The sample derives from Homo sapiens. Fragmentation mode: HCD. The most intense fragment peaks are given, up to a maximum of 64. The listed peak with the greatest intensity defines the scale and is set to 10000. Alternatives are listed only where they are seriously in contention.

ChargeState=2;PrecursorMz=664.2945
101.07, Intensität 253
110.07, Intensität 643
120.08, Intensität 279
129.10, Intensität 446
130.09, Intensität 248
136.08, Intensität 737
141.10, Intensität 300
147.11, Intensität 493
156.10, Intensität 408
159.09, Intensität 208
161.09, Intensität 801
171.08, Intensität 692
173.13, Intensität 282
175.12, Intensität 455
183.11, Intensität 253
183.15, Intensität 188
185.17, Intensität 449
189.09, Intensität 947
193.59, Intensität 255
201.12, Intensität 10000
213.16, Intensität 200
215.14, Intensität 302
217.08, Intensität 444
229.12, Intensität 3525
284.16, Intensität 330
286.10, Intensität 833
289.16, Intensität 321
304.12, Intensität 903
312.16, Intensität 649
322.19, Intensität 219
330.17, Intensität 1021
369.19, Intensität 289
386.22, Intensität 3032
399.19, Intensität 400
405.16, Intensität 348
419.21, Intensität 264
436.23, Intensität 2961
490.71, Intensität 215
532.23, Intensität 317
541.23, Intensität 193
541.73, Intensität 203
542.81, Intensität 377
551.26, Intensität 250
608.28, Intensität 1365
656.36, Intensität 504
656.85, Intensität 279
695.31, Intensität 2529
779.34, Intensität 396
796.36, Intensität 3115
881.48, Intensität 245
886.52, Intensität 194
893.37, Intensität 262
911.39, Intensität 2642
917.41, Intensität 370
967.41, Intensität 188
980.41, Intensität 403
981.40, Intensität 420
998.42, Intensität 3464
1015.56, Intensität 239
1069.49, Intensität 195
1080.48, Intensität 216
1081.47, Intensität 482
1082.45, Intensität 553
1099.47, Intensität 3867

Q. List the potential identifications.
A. DITSDTSGDFRN
Assignment confidence: 99%
Runners-up: none in contention

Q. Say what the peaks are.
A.
m/z 120.08: immonium F
m/z 161.09: int(TS-CO)
m/z 171.08: int(TS-H2O)
m/z 189.09: int(TS)
m/z 201.12: a2
m/z 215.14: int(IT)
m/z 217.08: int(DT)
m/z 229.12: b2
m/z 286.10: int(TSD-H2O)
m/z 289.16: y2
m/z 304.12: int(TSD)
m/z 312.16: b3-H2O
m/z 330.17: b3
m/z 399.19: b4-H2O
m/z 405.16: int(TSDT)
m/z 419.21: y3-NH3
m/z 436.23: y3
m/z 490.71: y9-H2O++
m/z 532.23: b5
m/z 541.23: y10-H2O++
m/z 541.73: y10-H2O++ iso1
m/z 551.26: y4
m/z 608.28: y5
m/z 695.31: y6
m/z 779.34: y7-NH3
m/z 796.36: y7
m/z 911.39: y8
m/z 980.41: y9-H2O
m/z 981.40: y9-NH3
m/z 998.42: y9
m/z 1081.47: y10-H2O
m/z 1082.45: y10-NH3
m/z 1099.47: y10

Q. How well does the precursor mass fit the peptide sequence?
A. That is an error of +4.3 ppm, since the calculated m/z is 664.2917.

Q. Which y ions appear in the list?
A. y2, y3, y4, y5, y6, y7, y8, y9 and y10.